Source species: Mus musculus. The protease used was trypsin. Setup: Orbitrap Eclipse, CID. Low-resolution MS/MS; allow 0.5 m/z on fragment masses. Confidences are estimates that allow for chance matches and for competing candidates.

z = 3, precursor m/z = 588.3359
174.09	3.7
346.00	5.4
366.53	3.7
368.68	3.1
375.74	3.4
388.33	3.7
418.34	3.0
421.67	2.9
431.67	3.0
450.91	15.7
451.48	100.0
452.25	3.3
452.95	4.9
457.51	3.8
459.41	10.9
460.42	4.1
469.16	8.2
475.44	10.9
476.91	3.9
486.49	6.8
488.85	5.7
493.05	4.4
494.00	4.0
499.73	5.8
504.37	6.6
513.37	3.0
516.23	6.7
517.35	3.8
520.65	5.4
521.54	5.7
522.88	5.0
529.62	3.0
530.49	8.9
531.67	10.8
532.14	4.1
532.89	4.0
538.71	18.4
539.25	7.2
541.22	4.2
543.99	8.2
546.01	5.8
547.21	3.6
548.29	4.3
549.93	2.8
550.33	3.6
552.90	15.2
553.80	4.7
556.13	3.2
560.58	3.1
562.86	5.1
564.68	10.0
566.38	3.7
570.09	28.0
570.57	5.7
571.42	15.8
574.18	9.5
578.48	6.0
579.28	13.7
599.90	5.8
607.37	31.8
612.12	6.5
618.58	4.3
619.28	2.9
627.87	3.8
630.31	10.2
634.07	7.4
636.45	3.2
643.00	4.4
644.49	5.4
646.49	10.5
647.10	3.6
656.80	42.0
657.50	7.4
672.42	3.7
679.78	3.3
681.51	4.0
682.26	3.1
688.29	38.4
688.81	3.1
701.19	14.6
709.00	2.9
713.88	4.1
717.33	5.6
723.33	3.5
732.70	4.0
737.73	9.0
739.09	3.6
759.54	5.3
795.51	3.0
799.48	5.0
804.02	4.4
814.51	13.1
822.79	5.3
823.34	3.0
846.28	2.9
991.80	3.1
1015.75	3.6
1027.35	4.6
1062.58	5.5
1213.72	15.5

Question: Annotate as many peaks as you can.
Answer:
- b1, 174.09
- b3, 388.33
- y1, 451.48
- y6(2+) or b4, 475.44
- y7(2+), 531.67
- y2, 550.33
- b10-18(2+), 570.09
- b10(2+) or y8-18(2+), 579.28
- y3 or b11(2+), 607.37
- b12(2+), 656.80
- y10(2+), 688.29
- b6, 701.19
- b7, 814.51
- y7, 1062.58
- b11, 1213.72

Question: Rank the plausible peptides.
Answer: {"(ac)-MDVSLLLNVEGVK(tmtpro)": "99%"}

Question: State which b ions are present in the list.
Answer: b1, b3, b6, b7, b11 and b12.